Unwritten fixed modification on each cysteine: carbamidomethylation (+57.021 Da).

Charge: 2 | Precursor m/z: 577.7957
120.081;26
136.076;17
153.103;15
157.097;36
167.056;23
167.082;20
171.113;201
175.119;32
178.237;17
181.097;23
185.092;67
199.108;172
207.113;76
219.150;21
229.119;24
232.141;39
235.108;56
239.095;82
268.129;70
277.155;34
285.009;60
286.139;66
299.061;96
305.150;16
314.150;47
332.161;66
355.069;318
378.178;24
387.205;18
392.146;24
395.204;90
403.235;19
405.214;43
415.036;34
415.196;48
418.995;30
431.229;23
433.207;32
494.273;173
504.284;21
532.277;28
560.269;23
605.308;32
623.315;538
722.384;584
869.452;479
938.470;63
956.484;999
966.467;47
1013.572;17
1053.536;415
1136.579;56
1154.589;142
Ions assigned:
y1+ +R: 175.119
y2+ +G: 232.141
y3+ +Y: 395.204
y4+ +V: 494.273
y5+ +E: 623.315
y6+ +V: 722.384
y7+ +F: 869.452
y8+ +S: 956.484
y9+ +P: 1053.536
b2+ +TP: 199.108
b3+ +S: 286.139
b4+ +F: 433.207
b5+ +V: 532.277
y3-NH3+: 378.178
y5-H2O+: 605.308
y8-H2O+: 938.470
b2-H2O+: 181.097
b3-H2O+: 268.129
b4-H2O+: 415.196
a2+: 171.113
a4+: 405.214
a5+: 504.284
precursor+: 1154.589
PS-CO internal: 157.097
PS-H2O internal: 167.082
PS internal: 185.092
SF-CO internal: 207.113
VE internal: 229.119
SF internal: 235.108
PSF-H2O internal: 314.150
PSF internal: 332.161
PSFV internal: 431.229
PSFVE internal: 560.269
F immonium: 120.081
Y immonium: 136.076
Shortlist:
* TPSFVEVYGR | firm, 99%
Mods: none
Formula: C53H79N13O16
Share of listed intensity explained: 84%
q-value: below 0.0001
From protein: Protein purity of essence (LOC113494523, A0A7E5VK81)
Residues: 2445-2454
Organism: Trichoplusia ni
Residues whose order the peaks leave open: none

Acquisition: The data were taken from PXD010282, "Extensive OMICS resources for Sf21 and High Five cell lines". Species in the dataset: Spodoptera frugiperda and Trichoplusia ni. Digest: trypsin. The software merged each recognised isotope cluster into one peak at charge 1.